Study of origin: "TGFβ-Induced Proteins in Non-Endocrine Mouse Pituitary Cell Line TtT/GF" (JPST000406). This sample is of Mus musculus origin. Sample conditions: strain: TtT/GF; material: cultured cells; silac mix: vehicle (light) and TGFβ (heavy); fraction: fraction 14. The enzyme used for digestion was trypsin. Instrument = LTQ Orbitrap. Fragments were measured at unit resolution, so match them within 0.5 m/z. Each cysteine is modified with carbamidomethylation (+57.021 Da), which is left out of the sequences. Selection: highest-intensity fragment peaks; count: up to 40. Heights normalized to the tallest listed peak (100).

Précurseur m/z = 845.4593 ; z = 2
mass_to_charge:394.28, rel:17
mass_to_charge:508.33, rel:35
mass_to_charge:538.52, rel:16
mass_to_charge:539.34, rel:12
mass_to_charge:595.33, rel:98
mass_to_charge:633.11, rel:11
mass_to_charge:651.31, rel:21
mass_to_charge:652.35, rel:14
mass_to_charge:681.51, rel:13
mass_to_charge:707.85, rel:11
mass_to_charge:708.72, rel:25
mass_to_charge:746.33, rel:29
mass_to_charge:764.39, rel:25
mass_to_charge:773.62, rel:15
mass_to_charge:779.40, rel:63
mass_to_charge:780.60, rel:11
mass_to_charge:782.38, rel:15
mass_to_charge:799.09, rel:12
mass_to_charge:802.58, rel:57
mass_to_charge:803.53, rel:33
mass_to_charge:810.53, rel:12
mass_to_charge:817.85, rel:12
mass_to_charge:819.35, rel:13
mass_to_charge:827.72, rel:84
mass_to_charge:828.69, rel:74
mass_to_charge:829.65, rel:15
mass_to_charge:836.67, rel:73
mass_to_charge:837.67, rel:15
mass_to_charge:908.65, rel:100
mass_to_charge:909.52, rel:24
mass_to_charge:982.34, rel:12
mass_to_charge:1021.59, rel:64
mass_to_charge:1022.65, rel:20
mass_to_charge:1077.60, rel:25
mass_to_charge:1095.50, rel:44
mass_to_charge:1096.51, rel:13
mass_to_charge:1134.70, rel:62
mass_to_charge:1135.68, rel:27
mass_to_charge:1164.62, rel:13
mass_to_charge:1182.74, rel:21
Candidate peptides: {"GPGGSSLLIEALSNSGPK[Label:13C(6)]": "90%"}
PTMs: a heavy SILAC label on K18
Molecular formula: C66[13C]6H122N20O26
Precursor mass error: +0.0 ppm
Backbone bonds with an ion: 7 of 17
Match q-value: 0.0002
Protein: Translational activator of cytochrome c oxidase 1 (Taco1, Q8K0Z7)
Taxon: Mus musculus
Precursor neutral mass: 1688.904 Da
Residues whose order the peaks leave open: G1-L7, A11-L12, S15-K18
Fragment assignments:
908.65 y9
595.33 y6
836.67 prec-H2O++
1021.59 y10
779.40 y8
1134.70 y11
1095.50 b12
508.33 y5
1135.68 y11 iso1
1077.60 b12-H2O
764.39 b9-H2O
909.52 y9 iso1
651.31 b8-H2O
1182.74 b13
1022.65 y10 iso1
394.28 y4
782.38 b9
1096.51 b12 iso1
1164.62 b13-H2O